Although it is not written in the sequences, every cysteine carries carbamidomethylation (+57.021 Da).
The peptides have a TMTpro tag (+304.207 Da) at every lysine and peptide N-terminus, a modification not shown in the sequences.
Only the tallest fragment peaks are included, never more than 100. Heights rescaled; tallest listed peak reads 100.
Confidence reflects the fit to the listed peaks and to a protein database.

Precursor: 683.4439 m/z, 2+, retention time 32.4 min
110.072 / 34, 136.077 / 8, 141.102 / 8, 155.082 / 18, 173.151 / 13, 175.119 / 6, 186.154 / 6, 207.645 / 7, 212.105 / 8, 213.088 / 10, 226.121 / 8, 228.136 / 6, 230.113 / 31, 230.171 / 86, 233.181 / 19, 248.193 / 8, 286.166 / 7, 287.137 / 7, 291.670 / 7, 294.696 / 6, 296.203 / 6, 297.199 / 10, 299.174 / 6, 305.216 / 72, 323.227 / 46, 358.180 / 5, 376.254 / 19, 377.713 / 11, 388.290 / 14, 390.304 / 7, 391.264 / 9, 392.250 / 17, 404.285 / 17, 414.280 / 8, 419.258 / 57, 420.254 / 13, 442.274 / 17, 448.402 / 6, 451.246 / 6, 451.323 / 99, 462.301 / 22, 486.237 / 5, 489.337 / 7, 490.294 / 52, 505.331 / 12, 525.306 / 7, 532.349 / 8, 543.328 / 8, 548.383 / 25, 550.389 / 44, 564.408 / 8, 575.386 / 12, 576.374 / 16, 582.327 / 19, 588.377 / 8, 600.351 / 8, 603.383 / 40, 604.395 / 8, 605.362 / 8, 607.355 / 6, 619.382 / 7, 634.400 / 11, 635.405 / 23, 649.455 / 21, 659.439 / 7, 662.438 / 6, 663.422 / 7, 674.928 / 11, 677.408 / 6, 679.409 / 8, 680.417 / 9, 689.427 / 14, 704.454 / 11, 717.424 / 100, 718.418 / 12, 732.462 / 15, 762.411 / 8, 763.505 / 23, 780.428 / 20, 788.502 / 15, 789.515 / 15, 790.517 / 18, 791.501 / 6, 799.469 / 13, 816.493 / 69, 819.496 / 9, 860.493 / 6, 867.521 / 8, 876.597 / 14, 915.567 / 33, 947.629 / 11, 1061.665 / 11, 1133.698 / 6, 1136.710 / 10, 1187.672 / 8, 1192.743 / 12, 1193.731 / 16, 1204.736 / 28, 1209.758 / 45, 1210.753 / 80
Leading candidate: NALNVVK
Conf.: 98%
Modified residues: only the fixed ones; Error: +7.0 ppm; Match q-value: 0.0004; Neutral mass: 1364.873 Da; Order not shown by the fragments: none
Peak labels:
299.174,internal ALN
305.216,tag ion
391.264,a1
419.258,b1
451.323,y1
462.301,a2
490.294,b2
550.389,y2
575.386,a3
603.383,b3
649.455,y3
674.928,precursor-NH3 2+
689.427,a4
717.424,b4
763.505,y4
788.502,a5
799.469,b5-NH3
816.493,b5
876.597,y5
915.567,b6
947.629,y6

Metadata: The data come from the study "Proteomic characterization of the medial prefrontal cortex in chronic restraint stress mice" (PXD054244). The material is from Mus musculus. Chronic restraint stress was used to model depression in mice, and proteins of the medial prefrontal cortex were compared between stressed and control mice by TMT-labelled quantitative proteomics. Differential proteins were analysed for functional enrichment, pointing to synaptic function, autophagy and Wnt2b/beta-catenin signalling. Proteolytic enzyme: trypsin. The mass spectrometer used for acquisition was Orbitrap Fusion Lumos.